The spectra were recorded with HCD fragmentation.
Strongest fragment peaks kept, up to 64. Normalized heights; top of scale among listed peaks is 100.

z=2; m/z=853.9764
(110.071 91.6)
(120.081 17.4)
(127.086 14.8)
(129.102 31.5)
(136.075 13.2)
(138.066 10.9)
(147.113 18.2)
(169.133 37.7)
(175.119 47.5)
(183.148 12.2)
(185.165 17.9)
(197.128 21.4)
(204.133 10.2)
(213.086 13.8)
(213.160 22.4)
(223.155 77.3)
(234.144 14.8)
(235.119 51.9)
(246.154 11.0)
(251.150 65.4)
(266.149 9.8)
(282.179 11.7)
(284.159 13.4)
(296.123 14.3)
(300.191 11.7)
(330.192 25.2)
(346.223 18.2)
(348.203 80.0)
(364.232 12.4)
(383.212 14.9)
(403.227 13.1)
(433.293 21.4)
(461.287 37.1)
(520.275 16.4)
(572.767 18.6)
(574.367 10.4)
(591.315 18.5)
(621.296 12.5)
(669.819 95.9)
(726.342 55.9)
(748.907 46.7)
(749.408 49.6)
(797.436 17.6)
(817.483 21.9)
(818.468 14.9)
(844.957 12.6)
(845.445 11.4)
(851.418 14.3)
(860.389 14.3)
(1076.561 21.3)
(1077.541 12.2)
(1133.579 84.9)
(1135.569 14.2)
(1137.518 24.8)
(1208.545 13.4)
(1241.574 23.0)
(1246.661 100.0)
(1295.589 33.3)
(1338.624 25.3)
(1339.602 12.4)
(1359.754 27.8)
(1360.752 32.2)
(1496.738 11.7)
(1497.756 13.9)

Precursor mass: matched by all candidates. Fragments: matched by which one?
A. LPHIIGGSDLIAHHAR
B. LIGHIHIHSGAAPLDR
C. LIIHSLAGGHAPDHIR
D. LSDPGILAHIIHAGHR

The answer is A. Matched b and y fragment ions: 15 for A, 3 for B, 3 for C and 2 for D.

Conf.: almost certain, 99%
Peak identities: 110.071 imm(H); 175.119 y1; 183.148 a2; 246.154 y2; 330.192 b3-H2O; 348.203 b3; 364.232 int. HII; 383.212 y3; 433.293 a4; 461.287 b4; 520.275 y4; 574.367 b5; 591.315 y5; 748.907 y14^2; 749.408 y14^2+i; 797.436 y15^2; 817.483 y7; 1076.561 y10; 1133.579 y11; 1246.661 y12; 1359.754 y13; 1360.752 y13+i